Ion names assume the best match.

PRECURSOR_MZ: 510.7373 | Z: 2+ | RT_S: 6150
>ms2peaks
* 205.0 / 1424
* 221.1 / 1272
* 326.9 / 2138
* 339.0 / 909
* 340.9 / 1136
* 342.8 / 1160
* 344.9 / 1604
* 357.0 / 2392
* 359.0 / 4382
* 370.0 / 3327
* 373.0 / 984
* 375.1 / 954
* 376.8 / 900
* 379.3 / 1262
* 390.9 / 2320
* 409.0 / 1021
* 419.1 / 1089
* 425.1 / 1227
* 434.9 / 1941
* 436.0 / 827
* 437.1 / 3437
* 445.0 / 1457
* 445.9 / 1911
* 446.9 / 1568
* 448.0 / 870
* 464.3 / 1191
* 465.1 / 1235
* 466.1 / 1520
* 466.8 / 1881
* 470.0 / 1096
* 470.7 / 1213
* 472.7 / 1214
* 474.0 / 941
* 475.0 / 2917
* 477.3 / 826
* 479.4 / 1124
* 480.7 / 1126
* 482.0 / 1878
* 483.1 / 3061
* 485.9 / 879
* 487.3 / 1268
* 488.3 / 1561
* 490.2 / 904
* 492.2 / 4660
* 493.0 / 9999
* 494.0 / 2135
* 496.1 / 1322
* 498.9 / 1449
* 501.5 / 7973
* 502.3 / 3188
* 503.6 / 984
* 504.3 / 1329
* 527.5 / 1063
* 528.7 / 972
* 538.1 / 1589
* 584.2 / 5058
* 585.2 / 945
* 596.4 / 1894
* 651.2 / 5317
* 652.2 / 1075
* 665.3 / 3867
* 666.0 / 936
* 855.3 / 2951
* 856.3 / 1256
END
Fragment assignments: 501.5 precursor-18^2, 651.2 b6, 584.2 y5, 437.1 b4, 370.0 y3, 483.1 y4, 855.3 b8, 538.1 b5, 856.3 b8 M+1, 652.2 b6 M+1, 585.2 y5 M+1
What it could be:
* GTDYTIGFF | 0.90
Molecular formula: C49H65N9O15
Monoisotopic mass: 1019.4600 Da
Mass error: +0.0 ppm
Intensity explained: 28%
Cleavages seen: 4 of 8
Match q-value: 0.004
Protein match: ATP-dependent 6-phosphofructokinase isozyme 1 (pfkA, P0A797)
Measured neutral mass: 1019.460 Da
Residues whose order the peaks leave open: G1-Y4, G7-F8

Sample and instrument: The material is from Escherichia coli. Recorded for this sample: method: C18 nanoLC, Orbitrap Fusion Lumos, positive mode, DDA CID. Peptides were generated by digestion with trypsin. How were the ions fragmented? By CID. Fragments were measured at unit resolution, so match them within 0.5 m/z.